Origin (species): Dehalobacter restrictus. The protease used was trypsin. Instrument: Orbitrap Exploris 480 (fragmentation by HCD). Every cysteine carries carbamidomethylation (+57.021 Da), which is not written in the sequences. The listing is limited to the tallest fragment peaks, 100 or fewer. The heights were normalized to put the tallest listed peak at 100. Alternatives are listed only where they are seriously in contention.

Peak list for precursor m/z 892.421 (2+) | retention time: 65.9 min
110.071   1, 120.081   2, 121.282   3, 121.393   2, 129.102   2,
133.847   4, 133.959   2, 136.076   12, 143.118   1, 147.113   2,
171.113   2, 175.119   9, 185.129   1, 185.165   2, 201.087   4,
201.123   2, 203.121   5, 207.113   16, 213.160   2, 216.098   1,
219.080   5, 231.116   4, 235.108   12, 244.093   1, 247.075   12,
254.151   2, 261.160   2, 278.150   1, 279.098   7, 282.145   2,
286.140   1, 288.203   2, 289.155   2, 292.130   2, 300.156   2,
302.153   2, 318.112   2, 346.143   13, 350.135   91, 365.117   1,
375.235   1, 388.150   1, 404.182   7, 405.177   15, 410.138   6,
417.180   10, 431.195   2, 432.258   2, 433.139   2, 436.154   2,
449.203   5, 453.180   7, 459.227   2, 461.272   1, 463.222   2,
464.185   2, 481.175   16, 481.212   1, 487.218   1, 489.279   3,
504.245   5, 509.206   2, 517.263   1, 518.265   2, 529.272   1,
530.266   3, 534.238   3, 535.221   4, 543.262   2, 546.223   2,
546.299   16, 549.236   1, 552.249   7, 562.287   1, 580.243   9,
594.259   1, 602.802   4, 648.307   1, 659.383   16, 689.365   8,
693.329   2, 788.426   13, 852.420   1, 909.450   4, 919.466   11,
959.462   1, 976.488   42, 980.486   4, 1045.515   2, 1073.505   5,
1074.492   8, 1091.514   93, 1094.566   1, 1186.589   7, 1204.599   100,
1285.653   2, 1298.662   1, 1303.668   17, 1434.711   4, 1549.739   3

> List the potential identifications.
AYDMVLN[+0.9840]GMELGGGSIR
Est. probability: 99%

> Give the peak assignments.
mz,ion
136.076,immonium Y
143.118,int LG-CO
171.113,int LG
175.119,y1
185.165,int VL-CO
201.123,int SI
203.121,int MV-CO
207.113,a2
213.160,int VL
219.080,int DM-CO
231.116,int MV
235.108,b2
247.075,int DM
279.098,int YD
282.145,int ELG-H2O
286.140,int LN[+0.9840]G
288.203,y2
300.156,int ELG
318.112,int GME
346.143,int DMV
350.135,b3
375.235,y3
410.138,int YDM
417.180,int LN[+0.9840]GM
431.195,int GMEL
432.258,y4
433.139,int N[+0.9840]GME
453.180,a4
459.227,int DMVL
481.175,b4
489.279,y5
509.206,int YDMV
529.272,y6-NH3
546.299,y6
552.249,a5
580.243,b5
602.802,y12(2+)
659.383,y7
693.329,b6
788.426,y8
919.466,y9
959.462,y10-NH3
976.488,y10
1073.505,y11-H2O
1074.492,y11-NH3
1091.514,y11
1186.589,y12-H2O
1204.599,y12
1285.653,y13-H2O
1303.668,y13
1434.711,y14
1549.739,y15

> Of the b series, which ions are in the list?
b2, b3, b4, b5 and b6.

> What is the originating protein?
Aspartate--tRNA(Asp/Asn) ligase (aspS, A0A857DHC8), residues 474 to 490.

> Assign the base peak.
Identity of m/z 1204.599: y12 - the last 12 residues (LNGMELGGGSIR), charge 1+.

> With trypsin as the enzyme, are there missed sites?
It has none.